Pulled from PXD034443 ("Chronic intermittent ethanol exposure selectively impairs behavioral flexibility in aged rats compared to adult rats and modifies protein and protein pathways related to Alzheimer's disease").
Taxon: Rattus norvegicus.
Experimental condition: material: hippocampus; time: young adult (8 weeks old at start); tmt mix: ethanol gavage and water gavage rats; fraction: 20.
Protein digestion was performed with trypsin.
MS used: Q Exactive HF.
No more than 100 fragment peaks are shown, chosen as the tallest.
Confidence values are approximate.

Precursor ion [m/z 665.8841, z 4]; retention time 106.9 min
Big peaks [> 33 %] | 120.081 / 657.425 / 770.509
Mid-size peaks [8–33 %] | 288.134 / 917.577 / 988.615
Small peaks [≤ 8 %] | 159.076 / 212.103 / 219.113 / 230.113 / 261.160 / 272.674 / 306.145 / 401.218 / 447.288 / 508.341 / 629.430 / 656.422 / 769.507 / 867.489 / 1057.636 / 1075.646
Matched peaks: 508.341 = y2, 867.489 = b6, 120.081 = imm F
Ranked matches:
- [TMTpro]-YLASGAIDGIINIFDIATGK[TMTpro] [60%]
- another sequence or form [40%]